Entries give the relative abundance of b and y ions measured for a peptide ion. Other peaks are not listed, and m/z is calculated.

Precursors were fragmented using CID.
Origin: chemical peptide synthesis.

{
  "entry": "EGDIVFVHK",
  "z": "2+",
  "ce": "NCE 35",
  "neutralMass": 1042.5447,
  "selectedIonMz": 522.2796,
  "Mz": [514.251, 629.377, 530.309, 457.758, 284.172, 383.240, 371.734, 742.461, 429.248, 897.446, 415.182, 302.098, 661.319, 760.388, 449.227, 187.071, 857.488, 914.509],
  "y": [10000, 4199, 2800, 2000, 1600, 1200, 1100, 1100, 1000, 900, 800, 600, 600, 400, 300, 200, 200, 200],
  "ann": ["b5", "y5", "y4", "y8^2", "y2", "y3", "y6^2", "y6", "y7^2", "b8", "b4", "b3", "b6", "b7", "b8^2", "b2", "y7", "y8"]
}

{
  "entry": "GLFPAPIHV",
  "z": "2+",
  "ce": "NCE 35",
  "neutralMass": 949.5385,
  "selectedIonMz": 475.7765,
  "Mz": [633.372, 390.724, 318.181, 317.190, 465.282, 780.440, 536.319, 171.113, 447.266, 486.271, 415.234],
  "y": [10000, 7900, 4600, 1801, 500, 400, 300, 200, 200, 200, 100],
  "ann": ["y6", "y7^2", "b3", "y6^2", "y4", "y7", "y5", "b2", "y8^2", "b5", "b4"]
}

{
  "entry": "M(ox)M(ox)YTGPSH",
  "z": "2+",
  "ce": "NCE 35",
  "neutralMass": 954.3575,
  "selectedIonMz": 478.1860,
  "Mz": [661.294, 397.183, 498.231, 458.141, 295.078, 340.162, 559.189, 156.077, 404.668, 800.295, 808.329, 616.211, 713.263, 243.109, 249.619],
  "y": [10000, 9243, 7881, 5000, 4849, 2273, 2273, 1364, 1061, 909, 909, 454, 454, 303, 152],
  "ann": ["y6", "y4", "y5", "b3", "b2", "y3", "b4", "y1", "y7^2", "b7", "y7", "b5", "b6", "y2", "y5^2"]
}

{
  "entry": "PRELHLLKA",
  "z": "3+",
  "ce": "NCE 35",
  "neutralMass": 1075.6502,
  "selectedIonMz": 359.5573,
  "Mz": [317.177, 347.734, 373.719, 444.318, 383.204, 430.261, 331.234, 291.192, 496.288, 218.150, 633.347, 494.309, 254.161, 746.431, 222.663, 581.377, 859.515, 166.121, 248.648, 412.255, 490.306],
  "y": [10000, 8623, 6001, 5000, 4250, 3374, 2625, 2125, 2125, 1375, 1375, 1250, 1000, 625, 500, 375, 375, 250, 250, 250, 250],
  "ann": ["b5^2", "y6^2", "b6^2", "y4", "b3", "b7^2", "y3", "y5^2", "b4", "y2", "b5", "b8^2", "b2", "b6", "y4^2", "y5", "b7", "y3^2", "b4^2", "y7^2", "y8^2"]
}

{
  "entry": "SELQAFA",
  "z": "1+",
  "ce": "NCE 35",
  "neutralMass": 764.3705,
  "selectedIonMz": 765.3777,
  "Mz": [676.330, 529.262, 458.225, 549.303, 330.166, 436.219],
  "y": [10000, 3701, 700, 600, 400, 400],
  "ann": ["b6", "b5", "b4", "y5", "b3", "y4"]
}